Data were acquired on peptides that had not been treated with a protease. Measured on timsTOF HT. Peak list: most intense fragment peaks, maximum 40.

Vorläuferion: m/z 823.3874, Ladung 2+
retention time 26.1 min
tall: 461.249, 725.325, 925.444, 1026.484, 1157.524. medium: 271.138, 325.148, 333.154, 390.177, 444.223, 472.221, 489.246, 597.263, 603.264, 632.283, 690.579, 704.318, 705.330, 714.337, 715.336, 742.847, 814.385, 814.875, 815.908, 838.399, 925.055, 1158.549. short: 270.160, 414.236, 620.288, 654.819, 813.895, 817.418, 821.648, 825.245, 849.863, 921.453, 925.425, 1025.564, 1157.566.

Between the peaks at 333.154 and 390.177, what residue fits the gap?
The spacing comes out at 57.023. That corresponds to glycine (G), residue mass 57.021.

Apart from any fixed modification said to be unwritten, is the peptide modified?
No.

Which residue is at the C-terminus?
S = serine.

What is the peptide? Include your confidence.
FANGVMTSIQDRYGS
Conf.: 0.99
Other candidates: nothing close

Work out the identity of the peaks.
  1026.484 y9+
  725.325 y6+
  1157.524 y10+
  461.249 a5+
  925.444 y8+
  597.263 y5+
  489.246 b5+
  814.875 precursor-NH3++
  390.177 b4+
  333.154 b3+
  472.221 b5-NH3+
  603.264 b6-NH3+
  838.399 y7+
  704.318 b7-NH3+
  271.138 internal NGV
  714.337 y13++
  814.385 precursor-H2O++
  705.330 y13-H2O++
  620.288 b6+
  921.453 b9+

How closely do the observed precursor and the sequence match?
The calculated value is m/z 823.3856, and the resulting error is +2.2 ppm.